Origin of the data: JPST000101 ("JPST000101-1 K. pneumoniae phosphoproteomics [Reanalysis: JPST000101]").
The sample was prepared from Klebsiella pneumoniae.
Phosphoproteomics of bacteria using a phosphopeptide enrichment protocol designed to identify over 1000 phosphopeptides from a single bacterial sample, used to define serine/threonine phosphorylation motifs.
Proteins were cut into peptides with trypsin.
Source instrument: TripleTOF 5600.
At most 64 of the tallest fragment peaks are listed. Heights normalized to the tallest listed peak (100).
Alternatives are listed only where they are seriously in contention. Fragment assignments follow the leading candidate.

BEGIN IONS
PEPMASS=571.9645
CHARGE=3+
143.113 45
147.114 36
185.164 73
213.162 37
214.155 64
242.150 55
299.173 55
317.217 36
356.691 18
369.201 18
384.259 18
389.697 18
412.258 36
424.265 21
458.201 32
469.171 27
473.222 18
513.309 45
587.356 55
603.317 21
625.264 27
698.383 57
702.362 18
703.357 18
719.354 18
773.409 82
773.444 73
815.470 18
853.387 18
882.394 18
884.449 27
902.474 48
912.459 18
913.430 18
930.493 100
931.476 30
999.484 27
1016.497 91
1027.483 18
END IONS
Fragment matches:
147.114 → y1 +K
317.217 → y3 +GI
773.409 → y7
902.474 → y8 +E
1016.497 → y9 +N
242.150 → b2 +(cam)-LA
299.173 → b3 +G
412.258 → b4 +L
513.309 → b5 +T
698.383 → b7 +GQ
884.449 → y8-H2O
999.484 → y9-NH3
214.155 → a2
384.259 → a4
Leading candidate: (cam)-LAGLTGQNEDQNVGIK
Conf.: 75%
Next best: something unlisted, 25%
Measured neutral mass: 1712.872 Da